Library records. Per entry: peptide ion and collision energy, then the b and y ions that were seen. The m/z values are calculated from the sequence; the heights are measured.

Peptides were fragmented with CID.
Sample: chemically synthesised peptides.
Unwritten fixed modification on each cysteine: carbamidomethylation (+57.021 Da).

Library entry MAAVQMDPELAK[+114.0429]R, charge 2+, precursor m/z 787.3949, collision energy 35
274.122|14 <b3>
373.190|10 <b4>
414.240|3 <y6^2>
417.257|9 <y2>
488.294|13 <y3>
501.249|10 <b5>
601.378|13 <y4>
632.289|10 <b6>
650.838|12 <y10^2>
686.356|11 <y11^2>
721.875|4 <y12^2>
730.421|16 <y5>
747.316|35 <b7>
827.473|100 <y6>
942.500|48 <y7>
973.412|3 <b9>
1073.541|48 <y8>
1086.496|5 <b10>
1157.533|4 <b11>
1201.599|39 <y9>
1300.668|2 <y10>
1399.671|6 <b12>

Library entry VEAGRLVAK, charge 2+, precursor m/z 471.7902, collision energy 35
147.113|8 <y1>
218.150|19 <y2>
229.118|30 <b2>
300.155|4 <b3>
313.685|1 <b6^2>
317.218|17 <y3>
357.735|100 <y7^2>
363.219|2 <b7^2>
398.737|3 <b8^2>
422.256|33 <y8^2>
430.302|4 <y4>
513.278|4 <b5>
586.404|8 <y5>
626.362|7 <b6>
643.425|17 <y6>
714.462|77 <y7>
725.430|37 <b7>
796.468|44 <b8>
843.505|8 <y8>

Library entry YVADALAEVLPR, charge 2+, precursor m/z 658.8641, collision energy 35
263.139|18 <b2>
272.172|81 <y2>
334.176|6 <b3>
342.706|2 <y6^2>
385.256|73 <y3>
449.203|12 <b4>
484.324|31 <y4>
492.280|7 <y9^2>
520.240|18 <b5>
527.798|9 <y10^2>
577.332|2 <y11^2>
613.367|56 <y5>
633.324|38 <b6>
684.404|84 <y6>
704.361|30 <b7>
797.488|46 <y7>
833.404|25 <b8>
868.525|18 <y8>
932.472|68 <b9>
983.552|19 <y9>
1045.556|100 <b10>
1054.589|70 <y10>
1142.609|5 <b11>

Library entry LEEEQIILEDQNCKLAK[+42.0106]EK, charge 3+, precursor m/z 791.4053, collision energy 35
243.134|5 <b2>
259.153|1 <y4^2>
372.177|2 <b3>
446.261|1 <y3>
459.758|1 <y7^2>
501.219|3 <b4>
517.298|3 <y4>
580.808|1 <y9^2>
629.278|4 <b5>
630.382|2 <y5>
638.322|11 <y10^2>
702.843|19 <y11^2>
742.362|12 <b6>
759.385|38 <y12^2>
815.927|56 <y13^2>
855.446|7 <b7>
872.469|26 <y14^2>
928.459|5 <b15^2>
936.498|19 <y15^2>
968.530|4 <b8>
1001.020|22 <y16^2>
1065.541|100 <y17^2>
1097.573|2 <b9>
1130.062|9 <y18^2>

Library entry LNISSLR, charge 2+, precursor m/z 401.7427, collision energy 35
175.119|47 <y1>
228.134|80 <b2>
288.203|13 <y2>
341.218|40 <b3>
345.201|9 <y6^2>
375.235|31 <y3>
428.250|4 <b4>
462.267|89 <y4>
515.282|2 <b5>
575.351|100 <y5>
689.394|11 <y6>

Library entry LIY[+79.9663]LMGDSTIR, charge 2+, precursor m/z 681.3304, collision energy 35
227.175|9 <b2>
288.203|3 <y2>
389.251|6 <y3>
390.189|7 <y7^2>
470.205|57 <b3>
476.283|28 <y4>
568.246|7 <y9^2>
583.289|50 <b4>
591.310|16 <y5>
624.788|21 <y10^2>
648.331|99 <y6>
714.330|32 <b5>
771.351|10 <b6>
779.372|63 <y7>
886.378|17 <b7>
892.456|55 <y8>
973.410|5 <b8>
1074.458|2 <b9>
1135.485|100 <y9>
1187.542|6 <b10>
1248.569|1 <y10>

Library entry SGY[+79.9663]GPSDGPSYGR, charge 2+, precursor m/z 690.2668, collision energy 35
232.140|15 <y2>
388.090|32 <b3>
395.204|14 <y3>
445.112|24 <b4>
468.215|6 <y9^2>
482.236|4 <y4>
496.725|3 <y10^2>
542.165|3 <b5>
579.289|26 <y5>
618.240|21 <y11^2>
629.197|7 <b6>
636.310|100 <y6>
646.751|6 <y12^2>
744.224|48 <b7>
751.337|28 <y7>
801.245|4 <b8>
838.369|8 <y8>
898.298|1 <b9>
935.422|40 <y9>
985.330|4 <b10>
992.443|73 <y10>
1148.393|11 <b11>
1205.415|3 <b12>

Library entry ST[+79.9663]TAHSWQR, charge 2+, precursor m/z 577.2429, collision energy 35
175.119|13 <y1>
269.053|2 <b2>
289.602|2 <b5^2>
303.178|14 <y2>
333.118|1 <b6^2>
357.178|20 <y5^2>
392.696|10 <y6^2>
426.158|4 <b7^2>
441.138|7 <b4>
443.220|100 <y7^2>
489.257|30 <y3>
490.187|19 <b8^2>
533.727|12 <y8^2>
665.229|6 <b6>
713.348|42 <y5>
784.385|21 <y6>
851.308|6 <b7>
885.433|9 <y7>
979.367|9 <b8>

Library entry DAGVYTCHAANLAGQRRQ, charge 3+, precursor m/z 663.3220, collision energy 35
244.093|10 <b3>
343.161|7 <b4>
506.225|3 <b5>
507.284|4 <y9^2>
542.802|7 <y10^2>
611.332|8 <y11^2>
637.285|3 <b12^2>
691.347|12 <y12^2>
741.871|58 <y13^2>
823.402|100 <y14^2>
872.937|8 <y15^2>
901.447|26 <y16^2>
921.445|3 <b17^2>

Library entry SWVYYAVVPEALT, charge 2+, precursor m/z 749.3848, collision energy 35
274.119|2 <b2>
373.187|3 <b3>
530.282|67 <y5>
536.250|4 <b4>
629.350|100 <y6>
699.314|15 <b5>
728.419|7 <y7>
770.351|5 <b6>
799.456|16 <y8>
869.419|78 <b7>
962.519|6 <y9>
968.488|61 <b8>
1125.583|3 <y10>
1194.583|2 <b10>
1265.620|4 <b11>
1378.704|2 <b12>